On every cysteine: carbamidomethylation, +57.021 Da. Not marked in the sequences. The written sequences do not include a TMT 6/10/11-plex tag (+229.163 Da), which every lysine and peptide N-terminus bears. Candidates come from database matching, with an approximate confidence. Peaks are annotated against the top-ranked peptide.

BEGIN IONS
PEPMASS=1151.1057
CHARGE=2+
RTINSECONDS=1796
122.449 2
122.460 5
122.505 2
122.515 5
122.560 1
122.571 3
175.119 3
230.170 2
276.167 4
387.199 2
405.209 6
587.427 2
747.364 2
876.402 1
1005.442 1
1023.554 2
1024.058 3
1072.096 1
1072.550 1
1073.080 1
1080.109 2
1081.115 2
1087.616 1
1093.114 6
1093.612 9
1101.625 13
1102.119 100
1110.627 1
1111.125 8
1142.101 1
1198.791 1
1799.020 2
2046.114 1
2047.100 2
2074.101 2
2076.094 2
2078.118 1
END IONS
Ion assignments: 175.119 [y1+] | 276.167 [y2+] | 405.209 [y3+] | 747.364 [y6+] | 876.402 [y7+] | 1005.442 [y8+] | 587.427 [b1+] | 387.199 [y3-H2O+] | 1198.791 [b5-H3PO4+] | 1799.020 [b10-H3PO4+] | 1102.119 [precursor-H3PO4++] | 1142.101 [precursor-H2O++] | 230.170 [intact tag]
Proposed sequence: KQKGS[Phospho]EENLDETR
How sure: 0.99
PTMs: phosphorylation on S5
Molecular formula: C85[13C]12H165N23[15N]3O35P
Calculated mass: 2300.1982 Da
Mass error: -0.6 ppm
Explained intensity: 62%
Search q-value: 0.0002
Protein: Alpha-adducin (Add1, Q9QYC0)
Residues: 582-594
Neutral mass: 2300.197 Da

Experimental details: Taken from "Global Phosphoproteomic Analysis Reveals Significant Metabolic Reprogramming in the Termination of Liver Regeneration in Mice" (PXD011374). Sample from Mus musculus. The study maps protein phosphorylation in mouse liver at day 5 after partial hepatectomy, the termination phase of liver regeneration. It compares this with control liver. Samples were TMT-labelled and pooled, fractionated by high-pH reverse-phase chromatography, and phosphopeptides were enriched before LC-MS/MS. Liver lysed in 8 M urea, reduced, alkylated and trypsin-digested. Peptides TMT-labelled and pooled, fractionated by high-pH reverse-phase HPLC into 12 fractions, IMAC phosphopeptide enrichment, then LC-MS/MS on a Q Exactive Plus. Sample conditions: material: liver; extract: phosphopeptides (IMAC enrichment). Proteins were digested with trypsin. The measurements used Q Exactive Plus as the mass spectrometer and HCD for fragmentation.